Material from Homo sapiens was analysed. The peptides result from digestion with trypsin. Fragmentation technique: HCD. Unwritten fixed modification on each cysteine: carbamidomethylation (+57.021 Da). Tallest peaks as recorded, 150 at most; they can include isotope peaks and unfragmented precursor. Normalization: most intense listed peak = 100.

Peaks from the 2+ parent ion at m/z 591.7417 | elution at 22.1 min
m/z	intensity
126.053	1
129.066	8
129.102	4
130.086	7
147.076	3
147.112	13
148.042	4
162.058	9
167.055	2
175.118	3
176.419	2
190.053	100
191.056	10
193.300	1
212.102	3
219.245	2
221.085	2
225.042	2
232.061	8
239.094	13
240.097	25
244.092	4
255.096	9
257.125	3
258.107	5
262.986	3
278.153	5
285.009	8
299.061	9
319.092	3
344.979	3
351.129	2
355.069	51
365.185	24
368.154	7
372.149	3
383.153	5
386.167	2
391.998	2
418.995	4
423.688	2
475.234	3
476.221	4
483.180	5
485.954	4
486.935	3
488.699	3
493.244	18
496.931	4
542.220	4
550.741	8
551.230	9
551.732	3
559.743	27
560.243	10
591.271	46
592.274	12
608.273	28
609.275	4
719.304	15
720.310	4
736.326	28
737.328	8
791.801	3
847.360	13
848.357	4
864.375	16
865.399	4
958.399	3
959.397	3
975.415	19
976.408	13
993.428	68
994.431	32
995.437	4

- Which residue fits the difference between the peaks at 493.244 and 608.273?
  Observed 115.029, residue mass 115.027, matched to aspartate (D).

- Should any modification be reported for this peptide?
  Yes, acetylation on the N-terminus and oxidation on M1.

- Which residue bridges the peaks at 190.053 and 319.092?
  For a gap of 129.039, the match is glutamate (E), with residue mass 129.043.

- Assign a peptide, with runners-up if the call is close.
  [Acetyl]-M[Oxidation]EQQDQSMK
Posterior probability: 0.99

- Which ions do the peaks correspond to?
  [(190.053, "b1"), (993.428, "y8"), (994.431, "y8+i"), (736.326, "y6"), (608.273, "y5"), (559.743, "p-CH4SO(2+)"), (240.097, "int(EQ-H2O)"), (365.185, "y3"), (975.415, "y8-H2O"), (493.244, "y4"), (864.375, "y7"), (719.304, "y6-NH3"), (147.112, "y1"), (847.360, "y7-NH3"), (191.056, "b1+i"), (560.243, "p-CH4SO(2+)+i"), (255.096, "b2-CH4SO"), (162.058, "a1"), (737.328, "y6+i"), (130.086, "y1-NH3"), (368.154, "int(EQQ-H2O)"), (278.153, "y2"), (258.107, "int(EQ)"), (383.153, "b3-CH4SO"), (609.275, "y5+i"), (476.221, "y4-NH3"), (244.092, "int(QD)"), (720.310, "y6-NH3+i"), (848.357, "y7-NH3+i"), (129.102, "y1-H2O"), (995.437, "y8+2i"), (488.699, "y8-NH3(2+)"), (319.092, "b2"), (475.234, "y4-H2O"), (372.149, "int(QQD)"), (257.125, "int(QQ)"), (423.688, "y7-H2O(2+)"), (386.167, "int(EQQ)")]